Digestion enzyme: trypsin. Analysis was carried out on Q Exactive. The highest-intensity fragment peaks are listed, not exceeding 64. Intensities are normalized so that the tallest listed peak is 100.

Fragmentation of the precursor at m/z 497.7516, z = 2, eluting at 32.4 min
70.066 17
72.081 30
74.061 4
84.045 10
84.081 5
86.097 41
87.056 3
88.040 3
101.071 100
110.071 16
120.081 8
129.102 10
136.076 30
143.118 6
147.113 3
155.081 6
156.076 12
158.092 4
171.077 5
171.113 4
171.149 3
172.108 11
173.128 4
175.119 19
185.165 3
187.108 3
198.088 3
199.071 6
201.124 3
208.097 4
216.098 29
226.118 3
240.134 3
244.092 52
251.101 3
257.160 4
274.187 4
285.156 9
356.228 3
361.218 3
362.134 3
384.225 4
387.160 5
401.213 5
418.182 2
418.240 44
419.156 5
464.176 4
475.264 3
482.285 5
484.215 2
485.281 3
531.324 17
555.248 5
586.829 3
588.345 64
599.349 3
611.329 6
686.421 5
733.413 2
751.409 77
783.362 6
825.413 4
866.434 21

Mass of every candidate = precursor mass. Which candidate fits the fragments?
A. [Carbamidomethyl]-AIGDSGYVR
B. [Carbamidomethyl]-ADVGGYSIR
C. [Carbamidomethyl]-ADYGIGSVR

[Carbamidomethyl]-ADYGIGSVR (C). Matched b and y ions: 3 for A, 4 for B and 10 for C.

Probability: 85%
Annotated peaks: 72.081 imm V, 86.097 imm L/I, 88.040 imm D, 101.071 a1, 136.076 imm Y, 143.118 internal GI-CO, 158.092 y1-NH3, 171.113 internal GI, 175.119 y1, 187.108 internal SV, 216.098 a2, 244.092 b2, 257.160 y2-NH3, 274.187 y2, 361.218 y3, 401.213 y4-NH3, 418.240 y4, 464.176 b4, 531.324 y5, 588.345 y6, 751.409 y7, 866.434 y8